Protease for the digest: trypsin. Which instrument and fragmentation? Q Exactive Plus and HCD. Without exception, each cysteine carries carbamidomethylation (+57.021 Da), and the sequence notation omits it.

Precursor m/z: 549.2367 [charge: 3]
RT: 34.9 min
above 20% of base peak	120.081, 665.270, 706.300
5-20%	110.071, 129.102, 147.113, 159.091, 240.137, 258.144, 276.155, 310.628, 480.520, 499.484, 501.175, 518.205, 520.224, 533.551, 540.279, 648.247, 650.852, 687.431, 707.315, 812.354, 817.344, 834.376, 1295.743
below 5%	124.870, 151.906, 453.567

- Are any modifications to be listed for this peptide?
  No, nothing to report.

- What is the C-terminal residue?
  Lysine, written K.

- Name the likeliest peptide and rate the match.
  KDCNFFQWEDEK
Posterior probability: 99%

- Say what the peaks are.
  imm(F) at 120.08, y5 at 706.30, b5 at 665.27, y6-NH3 at 817.34, imm(W) at 159.09, y4 at 520.22, y6 at 834.38, b5-NH3 at 648.25, y2 at 276.16, b6 at 812.35, y1-H2O at 129.10, b4 at 518.21, b4-NH3 at 501.18, y2-H2O at 258.14, y1 at 147.11

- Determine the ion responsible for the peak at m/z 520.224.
  For m/z 520.224, the assignment is y4: the last 4 residues (EDEK), charge 1+.

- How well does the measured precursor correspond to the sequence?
  By calculation the m/z is 549.2366, which means an error of +0.3 ppm.

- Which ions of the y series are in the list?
  y1, y2, y4, y5 and y6.